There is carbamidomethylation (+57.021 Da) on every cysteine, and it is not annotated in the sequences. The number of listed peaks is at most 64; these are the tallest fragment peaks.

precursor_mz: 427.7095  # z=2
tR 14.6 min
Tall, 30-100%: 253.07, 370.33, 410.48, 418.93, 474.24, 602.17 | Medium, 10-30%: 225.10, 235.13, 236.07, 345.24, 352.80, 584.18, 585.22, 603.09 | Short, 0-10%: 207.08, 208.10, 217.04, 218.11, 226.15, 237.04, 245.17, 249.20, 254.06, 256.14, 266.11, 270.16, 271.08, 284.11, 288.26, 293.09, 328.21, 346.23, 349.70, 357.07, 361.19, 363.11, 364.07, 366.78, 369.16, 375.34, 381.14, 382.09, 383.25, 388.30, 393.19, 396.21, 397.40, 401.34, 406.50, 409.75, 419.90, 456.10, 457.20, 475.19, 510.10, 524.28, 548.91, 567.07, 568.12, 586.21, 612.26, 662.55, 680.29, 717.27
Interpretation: DHQEGIR 0.99
Elemental formula: C34H55N13O13; Theoretical neutral mass: 853.4042 Da; Precursor error: +0.3 ppm; Cleavages seen: 6 of 6; From protein: Putative enoyl-CoA hydratase/isomerase YhaR (yhaR, O07533); Protein positions: 237-243; Neutral mass: 853.404 Da
What each peak is: {"225.10": "a2", "235.13": "b2-H2O", "236.07": "b2-NH3", "253.07": "b2", "288.26": "y2", "328.21": "y3-NH3", "345.24": "y3", "363.11": "b3-H2O", "370.33": "y6^2", "381.14": "b3", "382.09": "b3 iso1", "418.93": "prec-H2O^2", "474.24": "y4", "475.19": "y4 iso1", "510.10": "b4", "585.22": "y5-NH3", "586.21": "y5-NH3 iso1", "602.17": "y5", "603.09": "y5 iso1", "680.29": "b6"}

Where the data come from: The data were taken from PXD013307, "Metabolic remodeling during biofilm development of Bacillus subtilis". This one is from Bacillus subtilis subsp. subtilis NCIB 3610 = ATCC 6051 = DSM 10. Conditions of this sample: strain: NCIB 3610; material: pellicle biofilm cells; time: 32 h. Protease used: trypsin. MS/MS fragmentation: HCD. Low-resolution MS/MS; allow 0.5 m/z on fragment masses.